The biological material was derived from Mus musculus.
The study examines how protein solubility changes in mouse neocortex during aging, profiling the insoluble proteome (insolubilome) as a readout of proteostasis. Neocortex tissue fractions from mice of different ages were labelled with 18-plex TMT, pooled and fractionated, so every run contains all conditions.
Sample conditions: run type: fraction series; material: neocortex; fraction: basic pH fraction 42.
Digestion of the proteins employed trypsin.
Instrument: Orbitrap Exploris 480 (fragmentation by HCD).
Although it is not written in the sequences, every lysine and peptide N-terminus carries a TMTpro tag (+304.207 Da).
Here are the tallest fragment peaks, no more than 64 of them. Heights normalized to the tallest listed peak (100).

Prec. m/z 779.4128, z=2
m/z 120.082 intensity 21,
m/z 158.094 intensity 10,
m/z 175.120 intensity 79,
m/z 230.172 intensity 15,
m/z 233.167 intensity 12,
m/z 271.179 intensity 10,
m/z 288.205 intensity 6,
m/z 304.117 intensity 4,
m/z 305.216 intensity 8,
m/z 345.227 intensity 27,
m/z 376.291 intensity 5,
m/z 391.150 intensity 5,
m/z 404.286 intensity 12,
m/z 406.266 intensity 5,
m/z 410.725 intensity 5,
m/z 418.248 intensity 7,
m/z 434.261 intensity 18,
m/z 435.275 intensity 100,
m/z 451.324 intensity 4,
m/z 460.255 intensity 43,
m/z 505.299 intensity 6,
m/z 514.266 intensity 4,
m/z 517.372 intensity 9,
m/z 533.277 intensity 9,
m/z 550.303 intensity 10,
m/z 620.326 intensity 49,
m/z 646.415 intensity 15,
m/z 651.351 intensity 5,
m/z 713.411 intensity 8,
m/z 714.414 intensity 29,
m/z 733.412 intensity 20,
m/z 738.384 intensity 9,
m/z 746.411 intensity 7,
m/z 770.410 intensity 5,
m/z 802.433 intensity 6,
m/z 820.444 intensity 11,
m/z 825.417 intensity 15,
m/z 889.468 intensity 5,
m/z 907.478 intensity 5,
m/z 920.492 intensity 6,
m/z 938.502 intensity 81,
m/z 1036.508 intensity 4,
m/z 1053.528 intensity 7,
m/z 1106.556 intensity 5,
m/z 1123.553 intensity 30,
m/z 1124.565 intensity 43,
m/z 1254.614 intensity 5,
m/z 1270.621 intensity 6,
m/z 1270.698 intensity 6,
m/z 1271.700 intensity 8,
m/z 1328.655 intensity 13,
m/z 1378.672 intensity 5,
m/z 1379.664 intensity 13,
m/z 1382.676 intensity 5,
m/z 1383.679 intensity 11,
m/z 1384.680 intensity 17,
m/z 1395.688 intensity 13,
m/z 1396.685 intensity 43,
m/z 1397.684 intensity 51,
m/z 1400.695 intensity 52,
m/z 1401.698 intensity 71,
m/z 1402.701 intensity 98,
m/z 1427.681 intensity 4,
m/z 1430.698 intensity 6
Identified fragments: y3 435.275, y8 938.502, y1 175.120, b3 620.326, y10 1124.565, b8 1123.553, immonium F 120.082, b4 733.412, b1 434.261, y7 825.417, b5 820.444, y2-NH3 271.179, y1-NH3 158.094, y4 550.303, y6 738.384, y4-NH3 533.277, tag ion 305.216, y9 1053.528, y3-NH3 418.248, y2 288.205, y8-H2O 920.492, b9 1270.621, b5-H2O 802.433, b2 505.299, y5 651.351, a1 406.266, p-H2O++ 770.410, b6-H2O 889.468, b6 907.478, internal SSTD 391.150, y10-H2O 1106.556, internal STD 304.117, y9-NH3 1036.508
Interpretation: EADISSTDFIR
ID confidence: high, 99%
Other possibilities: none
PTMs: only the fixed ones
Chemical formula: C61[13C]7H109N15[15N]2O24
Monoisotopic mass: 1556.8007 Da
Organism: Mus musculus
Measured neutral mass: 1556.811 Da
Order not fixed by the main ion series: none